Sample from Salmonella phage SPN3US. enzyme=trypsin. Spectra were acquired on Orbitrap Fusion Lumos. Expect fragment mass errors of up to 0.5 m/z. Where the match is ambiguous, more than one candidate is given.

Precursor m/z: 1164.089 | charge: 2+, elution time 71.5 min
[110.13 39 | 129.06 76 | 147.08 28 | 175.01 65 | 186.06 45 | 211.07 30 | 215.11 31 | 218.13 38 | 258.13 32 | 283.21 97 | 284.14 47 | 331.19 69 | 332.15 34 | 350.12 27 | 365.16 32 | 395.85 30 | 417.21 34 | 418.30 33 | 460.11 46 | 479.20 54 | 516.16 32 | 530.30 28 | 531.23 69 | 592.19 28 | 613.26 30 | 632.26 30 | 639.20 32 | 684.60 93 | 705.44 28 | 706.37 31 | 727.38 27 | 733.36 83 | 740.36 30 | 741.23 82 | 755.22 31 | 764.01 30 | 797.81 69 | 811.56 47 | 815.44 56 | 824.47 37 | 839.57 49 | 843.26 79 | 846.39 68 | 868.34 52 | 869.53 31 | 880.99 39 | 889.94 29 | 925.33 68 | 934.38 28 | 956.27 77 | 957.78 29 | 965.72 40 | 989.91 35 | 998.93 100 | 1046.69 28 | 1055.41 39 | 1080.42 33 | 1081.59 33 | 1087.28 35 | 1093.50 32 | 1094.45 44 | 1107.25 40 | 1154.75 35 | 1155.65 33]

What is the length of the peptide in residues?
22 amino acid residues.

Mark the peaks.
  147.08 y1
  218.13 y2
  331.19 y3
  460.11 y4
  531.23 y5
  632.26 y6
  733.36 y7
  846.39 y8
  811.56 y15++
  868.34 y17++
  350.12 b3
  479.20 b4
  592.19 b5
  706.37 b7
  843.26 b8
  956.27 b9
  1087.28 b10
  934.38 b18++
  129.06 y1-H2O
  889.94 b17-H2O++
  1154.75 p-H2O++
  110.13 imm. H

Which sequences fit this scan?
FSDEIGGHLMSGHIITTAEIAK
Posterior probability: 0.99
Next best: none

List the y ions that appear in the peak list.
y1, y2, y3, y4, y5, y6, y7, y8, y15 and y17.